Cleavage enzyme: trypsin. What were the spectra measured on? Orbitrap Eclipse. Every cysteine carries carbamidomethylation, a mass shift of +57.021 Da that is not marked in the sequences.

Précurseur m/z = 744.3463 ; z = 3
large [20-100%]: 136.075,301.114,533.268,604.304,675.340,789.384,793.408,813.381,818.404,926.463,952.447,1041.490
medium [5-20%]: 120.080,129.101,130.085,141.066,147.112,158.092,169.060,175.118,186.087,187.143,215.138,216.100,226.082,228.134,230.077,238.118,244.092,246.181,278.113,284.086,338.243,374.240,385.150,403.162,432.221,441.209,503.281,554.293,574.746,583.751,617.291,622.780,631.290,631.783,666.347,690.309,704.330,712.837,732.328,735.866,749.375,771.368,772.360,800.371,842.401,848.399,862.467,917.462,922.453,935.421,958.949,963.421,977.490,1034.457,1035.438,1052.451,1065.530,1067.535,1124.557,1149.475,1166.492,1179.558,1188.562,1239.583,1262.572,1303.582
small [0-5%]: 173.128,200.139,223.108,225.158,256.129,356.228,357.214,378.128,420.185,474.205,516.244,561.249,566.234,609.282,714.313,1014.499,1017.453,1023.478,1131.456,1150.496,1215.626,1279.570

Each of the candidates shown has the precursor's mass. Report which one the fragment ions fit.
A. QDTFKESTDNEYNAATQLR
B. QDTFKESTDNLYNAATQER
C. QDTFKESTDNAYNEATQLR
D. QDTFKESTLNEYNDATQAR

Candidate B. Series b and y, matched ions: 8 for A, 13 for B, 8 for C and 2 for D.

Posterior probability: 99%
Labelled peaks:
mz,ion
120.080,imm(F)
136.075,imm(Y)
158.092,y1-NH3
175.118,y1
200.139,int NL-CO
216.100,a2
226.082,b2-H2O
228.134,int NL
230.077,int DN
244.092,b2
278.113,int YN
420.185,int YNAA
432.221,y3
516.244,y4-NH3
533.268,y4
574.746,b10-H2O++
583.751,b10++
604.304,y5
631.290,b11-H2O++
631.783,b11-NH3++
675.340,y6
771.368,y7-H2O
772.360,y7-NH3
789.384,y7
935.421,y8-NH3
952.447,y8
1052.451,b9
1065.530,y9
1149.475,b10-NH3
1166.492,b10
1279.570,b11
Probably co-isolated: ANDFDLM(ox)YEQVK/2 at m/z 744.84, with y1 147.112, b2 186.087, y2 246.181, b3 301.114, y3 374.240, y4 503.281, y5 666.347, y6 813.381, y7 926.463, y8 1041.490, y9 1188.562, y10 1303.582